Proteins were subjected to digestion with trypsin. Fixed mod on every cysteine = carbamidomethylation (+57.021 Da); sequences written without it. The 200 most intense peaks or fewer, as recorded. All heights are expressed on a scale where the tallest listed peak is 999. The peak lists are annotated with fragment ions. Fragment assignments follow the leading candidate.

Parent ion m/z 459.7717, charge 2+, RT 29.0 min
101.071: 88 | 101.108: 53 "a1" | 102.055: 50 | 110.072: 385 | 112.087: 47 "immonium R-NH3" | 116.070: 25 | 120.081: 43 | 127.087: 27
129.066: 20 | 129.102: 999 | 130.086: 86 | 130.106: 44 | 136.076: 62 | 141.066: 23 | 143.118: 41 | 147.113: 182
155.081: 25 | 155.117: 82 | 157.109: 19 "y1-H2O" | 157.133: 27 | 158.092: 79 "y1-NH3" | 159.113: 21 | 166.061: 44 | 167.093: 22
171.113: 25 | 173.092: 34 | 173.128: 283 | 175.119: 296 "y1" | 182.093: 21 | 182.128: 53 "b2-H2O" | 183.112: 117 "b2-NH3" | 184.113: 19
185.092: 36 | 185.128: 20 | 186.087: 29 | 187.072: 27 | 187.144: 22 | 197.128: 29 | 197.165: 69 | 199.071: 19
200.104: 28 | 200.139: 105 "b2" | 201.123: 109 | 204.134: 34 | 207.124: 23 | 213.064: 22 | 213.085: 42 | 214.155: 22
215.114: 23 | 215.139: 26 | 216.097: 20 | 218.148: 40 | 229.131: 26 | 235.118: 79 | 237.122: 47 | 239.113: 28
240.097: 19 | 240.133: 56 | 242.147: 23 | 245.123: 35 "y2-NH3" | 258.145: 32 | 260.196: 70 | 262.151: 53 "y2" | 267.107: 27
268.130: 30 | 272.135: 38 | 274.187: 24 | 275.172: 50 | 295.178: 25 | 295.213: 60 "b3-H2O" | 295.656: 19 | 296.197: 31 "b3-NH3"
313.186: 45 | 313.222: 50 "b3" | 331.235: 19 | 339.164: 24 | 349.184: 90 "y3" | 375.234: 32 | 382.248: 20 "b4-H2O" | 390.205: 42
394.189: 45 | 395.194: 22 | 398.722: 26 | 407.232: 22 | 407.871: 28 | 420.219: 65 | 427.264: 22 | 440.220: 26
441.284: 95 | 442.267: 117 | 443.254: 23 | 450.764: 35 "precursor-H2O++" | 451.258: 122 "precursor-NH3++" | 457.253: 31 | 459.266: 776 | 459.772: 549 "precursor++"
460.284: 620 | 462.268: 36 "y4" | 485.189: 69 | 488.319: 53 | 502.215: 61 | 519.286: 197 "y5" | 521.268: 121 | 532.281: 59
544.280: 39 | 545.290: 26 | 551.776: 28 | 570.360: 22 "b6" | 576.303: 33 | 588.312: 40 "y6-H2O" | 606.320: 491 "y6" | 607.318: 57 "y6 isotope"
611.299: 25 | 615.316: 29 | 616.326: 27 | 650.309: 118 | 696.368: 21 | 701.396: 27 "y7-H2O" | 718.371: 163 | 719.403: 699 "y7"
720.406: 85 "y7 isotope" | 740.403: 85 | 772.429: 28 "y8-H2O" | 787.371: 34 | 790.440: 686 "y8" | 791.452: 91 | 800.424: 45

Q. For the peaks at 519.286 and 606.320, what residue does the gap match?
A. The peaks are 87.034 apart, matching serine (S) with residue mass 87.032.

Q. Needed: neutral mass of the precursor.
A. The expression (m/z − 1.00728) × 2 evaluates to 917.529 Da.

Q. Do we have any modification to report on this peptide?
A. No, nothing to report.

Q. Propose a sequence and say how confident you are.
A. {"KALSGLSSR": "99%"}
Likely co-fragmented peptide: KEEDPHTTLHETASSR (4+), giving 258.145 b2, 420.219 y4, 502.215 b4, 521.268 y5, 650.309 y6, 787.371 y7